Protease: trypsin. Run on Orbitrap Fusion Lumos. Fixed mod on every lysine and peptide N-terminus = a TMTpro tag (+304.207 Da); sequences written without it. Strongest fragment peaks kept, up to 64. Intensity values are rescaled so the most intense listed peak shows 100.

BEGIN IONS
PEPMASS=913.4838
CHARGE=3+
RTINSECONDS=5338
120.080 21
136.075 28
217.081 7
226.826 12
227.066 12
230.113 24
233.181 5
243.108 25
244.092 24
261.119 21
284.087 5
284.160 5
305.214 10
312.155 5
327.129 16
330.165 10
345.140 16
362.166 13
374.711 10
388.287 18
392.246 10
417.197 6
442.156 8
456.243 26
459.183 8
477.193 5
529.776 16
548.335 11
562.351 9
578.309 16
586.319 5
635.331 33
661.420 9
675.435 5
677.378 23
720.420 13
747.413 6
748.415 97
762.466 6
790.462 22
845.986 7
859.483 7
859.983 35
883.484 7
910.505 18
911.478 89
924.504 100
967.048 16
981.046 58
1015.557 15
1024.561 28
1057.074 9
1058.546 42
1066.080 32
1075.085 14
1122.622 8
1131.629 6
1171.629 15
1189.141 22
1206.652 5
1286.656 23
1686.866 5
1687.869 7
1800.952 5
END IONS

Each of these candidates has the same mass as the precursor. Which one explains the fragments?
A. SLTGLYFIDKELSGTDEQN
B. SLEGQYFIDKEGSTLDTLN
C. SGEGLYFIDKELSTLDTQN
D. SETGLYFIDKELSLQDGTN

Answer: C (SGEGLYFIDKELSTLDTQN).

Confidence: 99%
Ion assignments: 120.080 -> imm. F, 136.075 -> imm. Y, 217.081 -> internal DT, 230.113 -> internal TQ, 243.108 -> y2-H2O, 244.092 -> y2-NH3, 261.119 -> y2, 305.214 -> whole tag, 312.155 -> internal ELS-H2O, 330.165 -> internal ELS, 345.140 -> y3-NH3, 362.166 -> y3, 392.246 -> b1, 417.197 -> internal STLD, 459.183 -> y4-H2O, 477.193 -> y4, 548.335 -> internal DK, 562.351 -> internal KE, 578.309 -> b3, 635.331 -> b4, 661.420 -> internal IDK, 675.435 -> internal KEL, 677.378 -> internal DKE, 720.420 -> a5, 748.415 -> b5, 762.466 -> internal KELS, 790.462 -> internal IDKE, 859.983 -> b10²⁺, 883.484 -> a6, 911.478 -> b6, 924.504 -> b11²⁺, 981.046 -> b12²⁺, 1015.557 -> b13-H2O²⁺, 1024.561 -> b13²⁺, 1058.546 -> b7, 1066.080 -> b14-H2O²⁺, 1075.085 -> b14²⁺, 1122.622 -> b15-H2O²⁺, 1131.629 -> b15²⁺, 1171.629 -> b8, 1189.141 -> b16²⁺, 1286.656 -> b9